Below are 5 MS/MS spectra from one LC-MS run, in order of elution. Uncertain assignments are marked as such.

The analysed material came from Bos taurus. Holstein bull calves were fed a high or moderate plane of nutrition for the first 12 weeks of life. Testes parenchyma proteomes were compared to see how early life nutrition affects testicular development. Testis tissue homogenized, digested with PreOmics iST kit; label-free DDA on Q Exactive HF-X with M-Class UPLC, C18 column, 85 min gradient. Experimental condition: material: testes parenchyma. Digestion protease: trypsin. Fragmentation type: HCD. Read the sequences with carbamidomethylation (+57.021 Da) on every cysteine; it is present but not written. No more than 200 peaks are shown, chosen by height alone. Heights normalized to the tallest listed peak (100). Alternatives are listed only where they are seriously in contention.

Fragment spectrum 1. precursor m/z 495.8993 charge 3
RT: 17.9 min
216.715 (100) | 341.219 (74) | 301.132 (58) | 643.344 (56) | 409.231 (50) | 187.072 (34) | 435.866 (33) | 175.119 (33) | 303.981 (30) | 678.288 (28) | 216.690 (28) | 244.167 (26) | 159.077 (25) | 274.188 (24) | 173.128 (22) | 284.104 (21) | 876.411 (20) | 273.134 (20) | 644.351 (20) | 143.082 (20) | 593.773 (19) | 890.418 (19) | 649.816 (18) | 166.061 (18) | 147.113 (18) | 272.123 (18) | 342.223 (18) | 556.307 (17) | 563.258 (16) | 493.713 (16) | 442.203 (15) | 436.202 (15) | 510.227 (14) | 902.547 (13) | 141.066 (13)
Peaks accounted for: nothing assigned
Peptide: no confident match

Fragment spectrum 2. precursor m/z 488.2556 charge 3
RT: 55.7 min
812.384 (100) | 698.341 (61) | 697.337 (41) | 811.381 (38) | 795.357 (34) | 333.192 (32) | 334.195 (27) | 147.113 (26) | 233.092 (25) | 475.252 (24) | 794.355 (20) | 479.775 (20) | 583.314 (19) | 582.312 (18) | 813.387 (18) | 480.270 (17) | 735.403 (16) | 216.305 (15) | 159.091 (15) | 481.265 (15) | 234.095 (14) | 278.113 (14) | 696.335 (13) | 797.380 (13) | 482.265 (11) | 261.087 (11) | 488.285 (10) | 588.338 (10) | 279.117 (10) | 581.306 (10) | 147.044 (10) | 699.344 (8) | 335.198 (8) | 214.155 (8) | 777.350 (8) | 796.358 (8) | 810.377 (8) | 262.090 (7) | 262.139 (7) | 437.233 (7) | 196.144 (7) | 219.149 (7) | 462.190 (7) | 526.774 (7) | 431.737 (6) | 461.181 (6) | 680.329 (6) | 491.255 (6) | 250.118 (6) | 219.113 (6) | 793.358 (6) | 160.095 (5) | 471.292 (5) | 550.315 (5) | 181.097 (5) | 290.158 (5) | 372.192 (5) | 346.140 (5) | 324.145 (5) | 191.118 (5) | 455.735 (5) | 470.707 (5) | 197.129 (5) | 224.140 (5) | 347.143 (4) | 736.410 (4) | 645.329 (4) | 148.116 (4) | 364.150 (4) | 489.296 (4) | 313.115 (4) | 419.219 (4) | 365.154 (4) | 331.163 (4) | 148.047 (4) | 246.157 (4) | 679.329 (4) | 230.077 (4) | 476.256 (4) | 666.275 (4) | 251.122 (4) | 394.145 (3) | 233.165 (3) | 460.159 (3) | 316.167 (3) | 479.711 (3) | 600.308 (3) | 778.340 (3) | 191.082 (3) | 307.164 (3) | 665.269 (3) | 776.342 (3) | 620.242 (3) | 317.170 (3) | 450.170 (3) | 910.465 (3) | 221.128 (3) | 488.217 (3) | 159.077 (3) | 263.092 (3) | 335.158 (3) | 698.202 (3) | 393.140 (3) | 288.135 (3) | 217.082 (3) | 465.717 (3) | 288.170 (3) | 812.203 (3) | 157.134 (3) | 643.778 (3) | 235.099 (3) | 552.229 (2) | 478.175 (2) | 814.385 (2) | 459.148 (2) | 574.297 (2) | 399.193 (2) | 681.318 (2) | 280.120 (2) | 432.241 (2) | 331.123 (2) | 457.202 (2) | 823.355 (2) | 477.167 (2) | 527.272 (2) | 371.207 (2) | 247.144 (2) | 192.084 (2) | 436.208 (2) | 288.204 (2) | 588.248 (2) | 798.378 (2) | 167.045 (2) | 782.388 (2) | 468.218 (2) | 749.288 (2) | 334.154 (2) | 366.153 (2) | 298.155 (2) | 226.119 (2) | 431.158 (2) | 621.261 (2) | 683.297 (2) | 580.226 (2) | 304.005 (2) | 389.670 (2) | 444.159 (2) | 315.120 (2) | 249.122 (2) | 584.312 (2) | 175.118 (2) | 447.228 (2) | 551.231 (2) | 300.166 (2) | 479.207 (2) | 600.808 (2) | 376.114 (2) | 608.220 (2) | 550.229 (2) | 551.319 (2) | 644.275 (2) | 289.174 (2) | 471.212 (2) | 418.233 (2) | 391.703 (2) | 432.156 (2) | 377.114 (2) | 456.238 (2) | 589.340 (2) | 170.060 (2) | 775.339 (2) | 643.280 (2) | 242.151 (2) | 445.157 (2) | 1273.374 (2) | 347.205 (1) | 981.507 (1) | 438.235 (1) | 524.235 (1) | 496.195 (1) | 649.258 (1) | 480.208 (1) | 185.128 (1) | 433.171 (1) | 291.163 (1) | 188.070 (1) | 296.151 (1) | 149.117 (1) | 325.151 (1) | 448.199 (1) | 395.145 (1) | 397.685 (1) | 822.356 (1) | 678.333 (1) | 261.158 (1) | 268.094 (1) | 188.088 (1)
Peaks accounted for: nothing assigned
Peptide: no reliable match

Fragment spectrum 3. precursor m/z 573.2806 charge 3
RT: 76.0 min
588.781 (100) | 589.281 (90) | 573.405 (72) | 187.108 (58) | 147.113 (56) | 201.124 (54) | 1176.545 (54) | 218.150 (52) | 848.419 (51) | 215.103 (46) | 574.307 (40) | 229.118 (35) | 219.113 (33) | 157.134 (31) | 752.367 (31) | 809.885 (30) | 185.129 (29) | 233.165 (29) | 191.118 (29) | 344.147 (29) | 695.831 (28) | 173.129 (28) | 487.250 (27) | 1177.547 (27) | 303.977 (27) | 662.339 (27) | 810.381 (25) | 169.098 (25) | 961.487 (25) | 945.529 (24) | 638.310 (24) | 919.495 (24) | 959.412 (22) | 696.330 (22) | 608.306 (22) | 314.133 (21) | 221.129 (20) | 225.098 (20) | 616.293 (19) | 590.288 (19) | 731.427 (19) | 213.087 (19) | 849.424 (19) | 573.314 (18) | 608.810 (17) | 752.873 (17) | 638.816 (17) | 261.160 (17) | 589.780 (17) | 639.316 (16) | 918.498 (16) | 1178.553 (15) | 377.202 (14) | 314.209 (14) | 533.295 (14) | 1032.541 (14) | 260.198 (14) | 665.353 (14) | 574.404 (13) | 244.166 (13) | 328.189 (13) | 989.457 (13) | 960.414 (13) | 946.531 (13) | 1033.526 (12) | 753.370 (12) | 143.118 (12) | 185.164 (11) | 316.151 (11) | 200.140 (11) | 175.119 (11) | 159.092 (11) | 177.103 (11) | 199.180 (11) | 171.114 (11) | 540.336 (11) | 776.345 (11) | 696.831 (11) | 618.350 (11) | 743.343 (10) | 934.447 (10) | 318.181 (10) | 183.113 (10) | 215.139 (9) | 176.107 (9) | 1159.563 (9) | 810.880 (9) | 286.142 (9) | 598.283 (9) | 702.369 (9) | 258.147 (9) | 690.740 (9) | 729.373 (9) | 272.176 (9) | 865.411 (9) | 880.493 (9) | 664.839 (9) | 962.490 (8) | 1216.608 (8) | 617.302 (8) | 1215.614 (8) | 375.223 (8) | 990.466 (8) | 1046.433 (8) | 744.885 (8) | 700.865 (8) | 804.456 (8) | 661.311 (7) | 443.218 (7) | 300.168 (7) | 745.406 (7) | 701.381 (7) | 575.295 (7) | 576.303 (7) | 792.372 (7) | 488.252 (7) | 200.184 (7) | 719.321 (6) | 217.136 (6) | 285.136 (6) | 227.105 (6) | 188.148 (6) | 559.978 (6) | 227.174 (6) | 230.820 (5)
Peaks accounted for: nothing assigned
Peptide: no peptide assigned

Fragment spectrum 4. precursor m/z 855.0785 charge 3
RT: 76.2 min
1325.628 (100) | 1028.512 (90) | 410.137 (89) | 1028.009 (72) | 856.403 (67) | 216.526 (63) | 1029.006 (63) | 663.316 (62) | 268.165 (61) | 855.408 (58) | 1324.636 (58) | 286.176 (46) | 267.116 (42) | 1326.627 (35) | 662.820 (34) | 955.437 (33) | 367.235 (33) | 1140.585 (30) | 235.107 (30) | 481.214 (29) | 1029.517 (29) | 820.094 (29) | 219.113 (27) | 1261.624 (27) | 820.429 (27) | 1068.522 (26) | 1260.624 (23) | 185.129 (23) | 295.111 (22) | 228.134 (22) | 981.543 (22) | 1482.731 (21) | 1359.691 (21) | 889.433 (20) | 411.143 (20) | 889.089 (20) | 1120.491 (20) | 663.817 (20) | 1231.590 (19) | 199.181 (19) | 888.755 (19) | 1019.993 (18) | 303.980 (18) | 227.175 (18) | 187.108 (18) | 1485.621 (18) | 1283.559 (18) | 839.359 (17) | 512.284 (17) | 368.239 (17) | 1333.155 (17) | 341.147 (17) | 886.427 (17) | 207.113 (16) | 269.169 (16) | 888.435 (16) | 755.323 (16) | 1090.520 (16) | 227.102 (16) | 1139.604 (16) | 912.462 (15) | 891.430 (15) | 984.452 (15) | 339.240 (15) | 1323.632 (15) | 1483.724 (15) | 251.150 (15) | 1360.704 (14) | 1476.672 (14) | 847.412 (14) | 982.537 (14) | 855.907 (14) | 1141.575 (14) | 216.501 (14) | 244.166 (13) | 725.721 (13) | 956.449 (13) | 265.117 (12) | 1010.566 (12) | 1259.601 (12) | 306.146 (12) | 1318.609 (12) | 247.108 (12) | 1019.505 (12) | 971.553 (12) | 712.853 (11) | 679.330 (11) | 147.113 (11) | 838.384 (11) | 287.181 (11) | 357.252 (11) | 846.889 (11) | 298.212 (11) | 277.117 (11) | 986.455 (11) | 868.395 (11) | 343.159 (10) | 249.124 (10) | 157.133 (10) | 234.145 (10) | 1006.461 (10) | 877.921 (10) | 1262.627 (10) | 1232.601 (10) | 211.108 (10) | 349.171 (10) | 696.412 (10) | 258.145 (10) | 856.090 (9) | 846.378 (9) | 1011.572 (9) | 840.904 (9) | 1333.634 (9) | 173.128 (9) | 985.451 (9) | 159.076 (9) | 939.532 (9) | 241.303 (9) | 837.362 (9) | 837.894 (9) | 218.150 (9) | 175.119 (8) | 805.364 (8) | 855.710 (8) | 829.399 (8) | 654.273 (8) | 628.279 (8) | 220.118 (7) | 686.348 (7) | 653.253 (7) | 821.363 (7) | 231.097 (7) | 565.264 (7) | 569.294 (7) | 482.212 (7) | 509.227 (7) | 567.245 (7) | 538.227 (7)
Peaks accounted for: 1028.512: y19++ isotope | 410.137: b3 | 1028.009: y19++ | 1029.006: y19++ 2nd isotope | 267.116: a2 | 1029.517: y19++ 3rd isotope | 295.111: b2 | 1359.691: y13 | 411.143: b3 isotope | 512.284: y4 | 1139.604: y11 | 1360.704: y13 isotope | 1010.566: y10 | 1019.505: y19-NH3++ | 147.113: y1 | 696.412: y6 | 258.145: y2-H2O | 1011.572: y10 isotope | 939.532: y9
Peptide: YMDVPENNQLGYEAGSVALHVEK, 0.90
Precursor mass error: +3.0 ppm
Cleavages seen: 10 of 22
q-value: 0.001

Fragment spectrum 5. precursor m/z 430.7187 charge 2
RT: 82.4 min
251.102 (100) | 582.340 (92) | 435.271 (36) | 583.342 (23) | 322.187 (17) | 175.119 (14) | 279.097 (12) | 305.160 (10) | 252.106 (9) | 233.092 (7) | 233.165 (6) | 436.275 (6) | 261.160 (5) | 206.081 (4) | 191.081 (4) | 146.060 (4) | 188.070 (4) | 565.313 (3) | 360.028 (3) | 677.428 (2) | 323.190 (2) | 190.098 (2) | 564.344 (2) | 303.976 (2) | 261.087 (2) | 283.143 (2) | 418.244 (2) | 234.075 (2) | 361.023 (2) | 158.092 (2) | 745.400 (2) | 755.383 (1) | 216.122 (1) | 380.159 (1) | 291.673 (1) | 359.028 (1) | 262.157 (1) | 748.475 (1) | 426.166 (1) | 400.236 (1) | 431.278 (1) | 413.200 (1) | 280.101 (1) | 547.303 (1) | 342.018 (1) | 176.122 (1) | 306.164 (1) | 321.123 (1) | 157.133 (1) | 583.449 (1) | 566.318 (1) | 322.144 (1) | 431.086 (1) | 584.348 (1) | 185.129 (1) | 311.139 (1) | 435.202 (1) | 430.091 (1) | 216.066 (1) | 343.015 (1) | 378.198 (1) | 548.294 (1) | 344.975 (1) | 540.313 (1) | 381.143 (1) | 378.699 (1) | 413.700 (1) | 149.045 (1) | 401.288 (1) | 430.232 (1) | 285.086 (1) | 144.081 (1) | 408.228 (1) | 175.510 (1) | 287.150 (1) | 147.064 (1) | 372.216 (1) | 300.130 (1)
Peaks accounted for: nothing assigned
Peptide: no confident match